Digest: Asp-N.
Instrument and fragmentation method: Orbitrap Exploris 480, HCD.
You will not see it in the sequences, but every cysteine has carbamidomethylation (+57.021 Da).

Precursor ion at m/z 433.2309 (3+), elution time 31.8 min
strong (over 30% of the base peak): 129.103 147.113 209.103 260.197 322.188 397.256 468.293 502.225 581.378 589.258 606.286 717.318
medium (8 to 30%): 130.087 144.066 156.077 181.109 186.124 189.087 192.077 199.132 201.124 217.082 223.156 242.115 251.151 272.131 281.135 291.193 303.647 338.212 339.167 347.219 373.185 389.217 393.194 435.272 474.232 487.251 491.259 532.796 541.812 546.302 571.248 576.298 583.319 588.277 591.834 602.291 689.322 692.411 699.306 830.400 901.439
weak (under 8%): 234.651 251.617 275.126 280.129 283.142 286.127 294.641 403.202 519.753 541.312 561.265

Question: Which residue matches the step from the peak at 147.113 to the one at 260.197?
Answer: Taking the difference yields 113.084, in agreement with leucine or isoleucine (L/I), residue mass 113.084.

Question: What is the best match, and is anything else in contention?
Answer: DTRESQLAHIK 99%

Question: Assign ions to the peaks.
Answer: y4 = 468.293 | y1-H2O = 129.103 | internal-LAH = 322.188 | b6 = 717.318 | y5 = 581.378 | internal-AH = 209.103 | y3 = 397.256 | b5 = 589.258 | y2 = 260.197 | y1 = 147.113 | b4 = 502.225 | a2 = 189.087 | internal-HI = 251.151 | y6-NH3 = 692.411 | y10-NH3++ = 583.319 | b5-H2O = 571.248 | y1-NH3 = 130.087 | y9-NH3++ = 532.796 | internal-HI-CO = 223.156 | y3++ = 199.132 | internal-LAHI = 435.272 | a6 = 689.322 | b8 = 901.439 | b3 = 373.185 | a4 = 474.232 | b7 = 830.400 | b6-H2O = 699.306 | b10++ = 576.298 | y5++ = 291.193 | y10++ = 591.834 | y9++ isotope = 541.812 | b2 = 217.082 | internal-AH-CO = 181.109 | b9++ = 519.753 | b4++ = 251.617 | b5-H2O++ = 286.127 | y4++ = 234.651 | a5 = 561.265 | y9++ = 541.312

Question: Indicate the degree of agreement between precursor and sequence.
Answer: The m/z calculates to 433.2335, so the error is -6.0 ppm.

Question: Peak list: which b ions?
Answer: b2, b3, b4, b5, b6, b7, b8, b9 and b10.

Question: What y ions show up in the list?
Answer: y1, y2, y3, y4, y5, y9 and y10.

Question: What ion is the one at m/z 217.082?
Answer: The ion at m/z 217.082 is b2, corresponding to the first 2 residues (DT), charge 1+.